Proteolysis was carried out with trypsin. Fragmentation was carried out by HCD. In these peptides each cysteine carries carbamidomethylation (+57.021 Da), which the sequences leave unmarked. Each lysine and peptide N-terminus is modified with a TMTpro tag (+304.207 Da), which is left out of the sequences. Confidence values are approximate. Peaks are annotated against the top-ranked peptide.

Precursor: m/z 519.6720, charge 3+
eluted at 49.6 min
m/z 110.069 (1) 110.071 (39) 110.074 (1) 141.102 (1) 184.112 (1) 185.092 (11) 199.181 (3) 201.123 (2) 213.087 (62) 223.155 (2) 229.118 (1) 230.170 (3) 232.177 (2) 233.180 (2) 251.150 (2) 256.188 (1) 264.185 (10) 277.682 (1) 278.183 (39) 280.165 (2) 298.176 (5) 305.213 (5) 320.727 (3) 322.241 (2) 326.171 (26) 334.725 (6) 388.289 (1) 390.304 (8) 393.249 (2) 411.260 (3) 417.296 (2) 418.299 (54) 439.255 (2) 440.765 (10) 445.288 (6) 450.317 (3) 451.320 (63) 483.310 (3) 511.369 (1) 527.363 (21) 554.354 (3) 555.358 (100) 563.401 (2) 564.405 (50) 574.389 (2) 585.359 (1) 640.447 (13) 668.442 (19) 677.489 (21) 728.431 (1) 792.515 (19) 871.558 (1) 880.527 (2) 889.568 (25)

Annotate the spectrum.
  110.071 imm. H
  185.092 int PD-CO
  201.123 int DI-CO
  213.087 int PD
  223.155 int HI-CO
  229.118 int DI
  251.150 int HI
  278.183 b2++
  305.213 cleaved tag
  326.171 int IPD
  334.725 b3++
  390.304 a1
  418.299 b1
  439.255 int IPDI
  440.765 b5++
  445.288 y5++
  451.320 y1
  527.363 a2
  555.358 b2
  564.405 y2
  640.447 a3
  668.442 b3
  677.489 y3
  792.515 y4
  871.558 y5-H2O
  880.527 b5
  889.568 y5

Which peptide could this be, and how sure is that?
LHIPDIIK
Est. probability: 0.99